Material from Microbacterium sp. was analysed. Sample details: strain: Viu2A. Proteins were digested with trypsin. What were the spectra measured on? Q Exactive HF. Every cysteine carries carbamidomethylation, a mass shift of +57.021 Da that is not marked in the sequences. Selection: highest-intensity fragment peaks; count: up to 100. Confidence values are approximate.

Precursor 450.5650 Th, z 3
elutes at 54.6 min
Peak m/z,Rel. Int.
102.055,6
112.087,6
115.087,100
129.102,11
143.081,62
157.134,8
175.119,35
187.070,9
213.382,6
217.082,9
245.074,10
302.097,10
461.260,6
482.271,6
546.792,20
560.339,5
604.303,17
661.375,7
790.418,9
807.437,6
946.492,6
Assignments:
mz,ion
175.12,y1 +R
807.44,y6
482.27,y8++ +GV
546.79,y9++ +E
604.30,y10++ +D
143.08,b2 +AA
461.26,y3-NH3
661.38,y5-NH3
790.42,y6-NH3
115.09,a2
187.07,internal-AD
217.08,internal-DE-CO
245.07,internal-DE
302.10,internal-DEG
102.06,imm(E)
112.09,imm(R-NH3)
Leading candidate: AADEGVETVFRR 90%
Formula: C57H92N18O20
Theoretical neutral mass: 1348.6735 Da
Precursor mass error: -0.3 ppm
Bond coverage: 5 of 11
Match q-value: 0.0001
Measured neutral mass: 1348.673 Da
Stretches of unproven order: G5-V6, E7-R11